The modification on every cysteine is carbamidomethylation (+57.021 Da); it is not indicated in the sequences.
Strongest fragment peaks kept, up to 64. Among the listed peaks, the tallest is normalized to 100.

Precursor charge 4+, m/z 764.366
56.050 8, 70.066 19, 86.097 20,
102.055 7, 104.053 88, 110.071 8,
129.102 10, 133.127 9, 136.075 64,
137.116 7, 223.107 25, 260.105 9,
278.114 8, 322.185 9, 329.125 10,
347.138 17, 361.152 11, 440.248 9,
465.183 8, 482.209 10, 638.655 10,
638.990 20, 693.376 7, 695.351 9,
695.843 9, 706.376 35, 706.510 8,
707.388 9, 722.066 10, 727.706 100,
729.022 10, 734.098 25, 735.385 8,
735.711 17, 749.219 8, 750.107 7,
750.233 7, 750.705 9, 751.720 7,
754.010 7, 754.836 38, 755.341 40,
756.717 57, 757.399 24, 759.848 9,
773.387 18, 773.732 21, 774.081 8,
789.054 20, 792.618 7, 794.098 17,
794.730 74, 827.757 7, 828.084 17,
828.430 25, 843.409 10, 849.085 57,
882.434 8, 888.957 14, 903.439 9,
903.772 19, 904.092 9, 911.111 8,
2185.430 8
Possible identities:
1) AGMSYYNSPGLHVQHM[+15.9949]GTSHGITRPSPR (confidence 0.90)
Modifications: oxidation on M16
Monoisotopic mass: 3053.4348 Da
Share of listed intensity explained: 50%
Cleavages seen: 8 of 27
Measured neutral mass: 3053.435 Da
What each peak is:
56.050 8 (?), 70.066 19 (imm P), 86.097 20 (imm L/I),
102.055 7 (?), 104.053 88 (imm M), 110.071 8 (imm H),
129.102 10 (?), 133.127 9 (?), 136.075 64 (imm Y),
137.116 7 (?), 223.107 25 (?), 260.105 9 (b3),
278.114 8 (internal YN), 322.185 9 (?), 329.125 10 (b4-H2O),
347.138 17 (b4), 361.152 11 (?), 440.248 9 (?),
465.183 8 (?), 482.209 10 (?), 638.655 10 (y17 3+),
638.990 20 (y17 3+ 13C), 693.376 7 (?), 695.351 9 (y19 3+),
695.843 9 (?), 706.376 35 (?), 706.510 8 (?),
707.388 9 (?), 722.066 10 (?), 727.706 100 (y20 3+),
729.022 10 (?), 734.098 25 (?), 735.385 8 (?),
735.711 17 (?), 749.219 8 (?), 750.107 7 (?),
750.233 7 (?), 750.705 9 (?), 751.720 7 (?),
754.010 7 (?), 754.836 38 (?), 755.341 40 (?),
756.717 57 (y21 3+), 757.399 24 (?), 759.848 9 (?),
773.387 18 (?), 773.732 21 (?), 774.081 8 (?),
789.054 20 (?), 792.618 7 (?), 794.098 17 (?),
794.730 74 (y22 3+), 827.757 7 (?), 828.084 17 (?),
828.430 25 (?), 843.409 10 (?), 849.085 57 (y23 3+),
882.434 8 (?), 888.957 14 (?), 903.439 9 (y24 3+),
903.772 19 (y24 3+ 13C), 904.092 9 (?), 911.111 8 (?),
2185.430 8 (?)

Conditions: Sample species: Homo sapiens. SILAC-labelled U2OS cells treated with proteasome inhibitor or control; subcellular fractionation (cytosol, nucleus, membrane, cytoskeleton, total lysate); protein/peptide fractionation; trypsin digestion; LC-MS/MS on Q Exactive. The sample: strain: U2OS; material: cells; method: SILAC labelling, Q Exactive. Digestion: trypsin. Method used for fragmentation: HCD.